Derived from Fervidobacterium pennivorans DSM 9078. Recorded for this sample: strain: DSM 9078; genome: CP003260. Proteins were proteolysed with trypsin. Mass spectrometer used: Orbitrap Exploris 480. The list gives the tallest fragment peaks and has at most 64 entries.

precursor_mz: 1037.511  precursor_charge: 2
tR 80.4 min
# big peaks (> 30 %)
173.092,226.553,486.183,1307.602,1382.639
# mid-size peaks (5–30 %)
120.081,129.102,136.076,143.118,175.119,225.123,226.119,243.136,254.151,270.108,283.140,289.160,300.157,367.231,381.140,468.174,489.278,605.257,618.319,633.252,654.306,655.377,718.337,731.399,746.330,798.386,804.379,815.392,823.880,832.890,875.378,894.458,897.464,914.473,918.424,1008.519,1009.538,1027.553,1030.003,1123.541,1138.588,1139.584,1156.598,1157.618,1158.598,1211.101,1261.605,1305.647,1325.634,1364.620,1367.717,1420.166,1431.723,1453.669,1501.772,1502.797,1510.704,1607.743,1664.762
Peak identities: 173.092 = y2 | 918.424 = y9 | 815.392 = b7 | 914.473 = b8 | 1027.553 = b9 | 1156.598 = b10 | 746.330 = y7-H2O | 798.386 = b7-NH3 | 1009.538 = b9-H2O | 1138.588 = b10-H2O | 1139.584 = b10-NH3 | 618.319 = b11-H2O^2 | 270.108 = int(PGD) | 300.157 = int(AEV) | 486.183 = int(PGDTD) | 633.252 = int(PGDTDF) | 120.081 = immonium F
What it could be: {"QMLNKAEVIEPGDTDFLPG": "high"}
Mods: none
Molecular formula: C91H144N22O31S
Intensity explained: 36%
Backbone bonds with an ion: 5 of 18
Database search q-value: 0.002
Protein's organism: Fervidobacterium pennivorans
Neutral mass: 2073.007 Da
Order not fixed by the main ion series: Q1-E7, P11-L17, P18-G19